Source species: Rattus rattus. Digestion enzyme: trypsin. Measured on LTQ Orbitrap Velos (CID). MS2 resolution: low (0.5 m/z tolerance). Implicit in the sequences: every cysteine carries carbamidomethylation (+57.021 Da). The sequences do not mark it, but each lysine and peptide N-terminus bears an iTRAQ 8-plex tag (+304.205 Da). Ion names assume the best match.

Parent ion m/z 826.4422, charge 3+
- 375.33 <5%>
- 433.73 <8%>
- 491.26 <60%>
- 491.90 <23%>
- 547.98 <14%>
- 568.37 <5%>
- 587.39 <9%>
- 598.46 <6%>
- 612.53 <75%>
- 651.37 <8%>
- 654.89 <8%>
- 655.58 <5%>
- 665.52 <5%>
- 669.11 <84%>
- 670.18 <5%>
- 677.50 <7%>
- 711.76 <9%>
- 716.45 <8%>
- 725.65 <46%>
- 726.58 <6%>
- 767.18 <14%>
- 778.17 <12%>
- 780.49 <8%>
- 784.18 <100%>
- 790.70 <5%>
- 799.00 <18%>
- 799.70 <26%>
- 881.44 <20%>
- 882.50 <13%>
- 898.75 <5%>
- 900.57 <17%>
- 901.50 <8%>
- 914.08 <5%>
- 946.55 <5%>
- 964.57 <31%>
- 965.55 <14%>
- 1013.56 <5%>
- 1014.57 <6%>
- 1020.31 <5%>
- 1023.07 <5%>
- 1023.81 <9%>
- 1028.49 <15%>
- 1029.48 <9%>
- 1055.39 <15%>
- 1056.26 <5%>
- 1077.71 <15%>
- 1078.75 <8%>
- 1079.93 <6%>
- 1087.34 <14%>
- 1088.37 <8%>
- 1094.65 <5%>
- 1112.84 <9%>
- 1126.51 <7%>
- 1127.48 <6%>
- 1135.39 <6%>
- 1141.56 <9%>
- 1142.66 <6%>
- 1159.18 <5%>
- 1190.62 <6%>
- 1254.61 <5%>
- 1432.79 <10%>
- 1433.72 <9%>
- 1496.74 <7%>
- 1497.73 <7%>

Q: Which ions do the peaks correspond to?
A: 375.33 y3 +ISR | 651.37 y5 +M(ox)E | 780.49 y6 +E | 881.44 y7 +T | 1028.49 y8 +M(ox) | 1141.56 y9 +I | 1254.61 y10 +L | 1496.74 y12 +LE | 433.73 b2(2+) +KE | 491.26 b3(2+) +D | 1094.65 b4 +L | 547.98 b4(2+) | 612.53 b5(2+) +E | 669.11 b6(2+) +L | 725.65 b7(2+) +I | 799.00 b8(2+) +M(ox) | 914.08 b10(2+) +TE | 964.57 b3-17 | 1077.71 b4-17 | 716.45 b7-18(2+) | 882.50 y7+i | 965.55 b3-17+i | 1029.48 y8+i | 1078.75 b4-17+i | 1142.66 y9+i | 1497.73 y12+i

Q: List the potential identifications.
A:
#1 KEDLELIM(ox)TEM(ox)EISR 0.99